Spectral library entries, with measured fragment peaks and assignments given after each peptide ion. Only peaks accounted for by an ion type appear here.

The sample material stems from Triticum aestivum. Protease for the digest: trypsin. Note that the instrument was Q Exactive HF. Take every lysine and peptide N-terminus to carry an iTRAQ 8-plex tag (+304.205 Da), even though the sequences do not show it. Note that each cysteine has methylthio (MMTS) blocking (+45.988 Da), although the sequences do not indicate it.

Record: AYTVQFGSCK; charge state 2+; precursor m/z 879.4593
348.251 = 12 "a1"
376.246 = 100 "b1"
451.315 = 16 "y1"
539.309 = 43 "b2"
600.313 = 10 "y2"
622.346 = 29 "b3-H2O"
640.355 = 32 "b3"
721.416 = 17 "b4-H2O"
739.420 = 20 "b4"
744.359 = 20 "y4"
867.480 = 32 "b5"
891.430 = 20 "y5"
1002.466 = 13 "y6-NH3"
1014.544 = 18 "b6"
1019.494 = 13 "y6"
1382.653 = 11 "y9"
Match confidence: high, 99%

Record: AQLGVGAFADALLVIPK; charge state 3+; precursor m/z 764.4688
185.165 = 4 "int LV-CO"
191.118 = 4 "int AF-CO"
211.143 = 4 "int IP"
213.159 = 4 "int LV"
219.112 = 4 "int AF"
227.175 = 5 "int LL"
274.688 = 5 "y2²⁺"
305.209 = 9 "tag ion"
334.140 = 16 "int FAD"
376.245 = 10 "b1"
405.177 = 5 "int AFAD"
451.312 = 21 "y1"
504.305 = 14 "b2"
548.368 = 100 "y2"
617.388 = 13 "b3"
661.452 = 17 "y3"
674.408 = 16 "b4"
745.487 = 4 "a5"
760.517 = 11 "y4"
773.480 = 28 "b5"
830.499 = 16 "b6"
901.536 = 51 "b7"
1048.602 = 8 "b8"
1234.659 = 10 "b10"
1305.706 = 18 "b11"
1418.786 = 7 "b12"
Match confidence: high, 99%

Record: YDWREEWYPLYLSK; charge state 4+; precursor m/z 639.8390
136.075 = 100 "immonium Y"
159.091 = 8 "immonium W"
183.149 = 12 "int PL-CO"
211.144 = 8 "int PL"
249.159 = 8 "int LY-CO"
269.677 = 3 "y2²⁺"
277.154 = 3 "int LY"
305.210 = 5 "tag ion"
374.207 = 3 "int YPL"
451.315 = 26 "y1"
468.273 = 6 "b1"
538.347 = 63 "y2"
583.300 = 25 "b2"
592.286 = 24 "b6²⁺"
651.431 = 21 "y3"
685.326 = 35 "b7²⁺"
766.857 = 62 "b8²⁺"
814.495 = 12 "y4"
815.384 = 21 "b9²⁺"
871.925 = 29 "b10²⁺"
953.456 = 5 "b11²⁺"
1183.562 = 5 "b6"
1369.643 = 5 "b7"
1532.706 = 5 "b8"
Match confidence: high, 99%

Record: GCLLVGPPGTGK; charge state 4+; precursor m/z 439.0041
252.134 = 6 "int GPP"
305.210 = 22 "tag ion"
362.231 = 31 "b1"
373.226 = 21 "y5-H2O²⁺"
382.232 = 7 "y5²⁺"
421.754 = 22 "y6-H2O²⁺"
430.759 = 21 "y6²⁺"
450.264 = 6 "y7-H2O²⁺"
451.314 = 100 "y1"
483.233 = 21 "a2"
508.336 = 19 "y2"
511.227 = 68 "b2"
596.316 = 25 "a3"
624.311 = 72 "b3"
648.393 = 13 "y4-H2O"
666.403 = 13 "y4"
709.398 = 6 "a4"
737.393 = 33 "b4"
745.447 = 29 "y5-H2O"
763.458 = 29 "y5"
Match confidence: high, 99%

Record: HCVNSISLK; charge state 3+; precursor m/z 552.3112
110.071 = 61 "immonium H"
173.128 = 28 "int SI-CO"
201.123 = 7 "int SI"
202.082 = 10 "int NS"
221.078 = 10 "int CV-CO"
221.637 = 70 "b1²⁺"
249.072 = 7 "int CV"
296.136 = 71 "b2²⁺"
305.208 = 28 "tag ion"
345.670 = 35 "b3²⁺"
402.691 = 43 "b4²⁺"
414.273 = 21 "a1"
437.202 = 63 "b5-H2O²⁺"
442.268 = 70 "b1"
446.207 = 42 "b5²⁺"
451.314 = 100 "y1"
537.260 = 11 "b7-H2O²⁺"
564.398 = 29 "y2"
591.264 = 21 "b2"
651.430 = 86 "y3"
690.333 = 13 "b3"
764.516 = 9 "y4"
804.375 = 14 "b4"
873.395 = 21 "b5-H2O"
891.404 = 12 "b5"
965.593 = 8 "y6"
Match confidence: high, 99%